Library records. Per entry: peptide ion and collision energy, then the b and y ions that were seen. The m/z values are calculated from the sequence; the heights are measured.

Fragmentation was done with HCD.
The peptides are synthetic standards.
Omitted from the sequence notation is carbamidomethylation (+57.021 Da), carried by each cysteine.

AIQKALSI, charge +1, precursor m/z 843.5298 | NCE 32
Peak: 512.319 / 100 <b5>
Peak: 313.187 / 52 <b3>
Peak: 625.403 / 41 <b6>
Peak: 441.282 / 30 <b4>
Peak: 185.128 / 27 <b2>
Peak: 531.350 / 27 <y5>
Peak: 712.435 / 11 <b7>
Peak: 659.409 / 8 <y6>
Peak: 219.134 / 3 <y2>
Peak: 772.493 / 1 <y7>

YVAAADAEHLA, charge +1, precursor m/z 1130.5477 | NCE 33
Peak: 928.416 / 100 <b9>
Peak: 340.198 / 75 <y3>
Peak: 1041.500 / 53 <b10>
Peak: 791.357 / 33 <b8>
Peak: 334.176 / 27 <b3>
Peak: 591.277 / 21 <b6>
Peak: 540.278 / 17 <y5>
Peak: 662.314 / 17 <b7>
Peak: 868.416 / 17 <y9>
Peak: 469.241 / 15 <y4>
Peak: 263.139 / 14 <b2>
Peak: 405.213 / 14 <b4>
Peak: 655.305 / 13 <y6>
Peak: 726.342 / 11 <y7>
Peak: 476.250 / 9 <b5>
Peak: 797.379 / 7 <y8>
Peak: 203.139 / 3 <y2>

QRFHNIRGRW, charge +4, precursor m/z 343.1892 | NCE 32
Peak: 401.228 / 100 <y6++>
Peak: 469.757 / 57 <y7++>
Peak: 418.220 / 37 <y3>
Peak: 344.206 / 35 <y5++>
Peak: 313.507 / 24 <y7+++>
Peak: 543.291 / 24 <y8++>
Peak: 432.235 / 18 <b3>
Peak: 285.167 / 16 <b2>
Peak: 414.564 / 14 <y9+++>
Peak: 342.172 / 10 <b5++>
Peak: 362.530 / 10 <y8+++>
Peak: 569.294 / 10 <b4>
Peak: 205.097 / 6 <y1>
Peak: 287.664 / 6 <y4++>
Peak: 389.220 / 6 <b9+++>
Peak: 505.276 / 4 <b8++>

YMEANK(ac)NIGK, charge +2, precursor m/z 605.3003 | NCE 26
Peak: 915.489 / 100 <y8>
Peak: 786.447 / 39 <y7>
Peak: 295.111 / 24 <b2>
Peak: 715.410 / 23 <y6>
Peak: 1046.530 / 15 <y9>
Peak: 204.134 / 14 <y2>
Peak: 523.769 / 13 <y9++>
Peak: 424.154 / 11 <b3>
Peak: 431.261 / 10 <y4>
Peak: 147.113 / 9 <y1>
Peak: 601.367 / 7 <y5>
Peak: 458.248 / 3 <y8++>
Peak: 609.234 / 2 <b5>
Peak: 317.218 / 1 <y3>
Peak: 358.208 / 1 <y6++>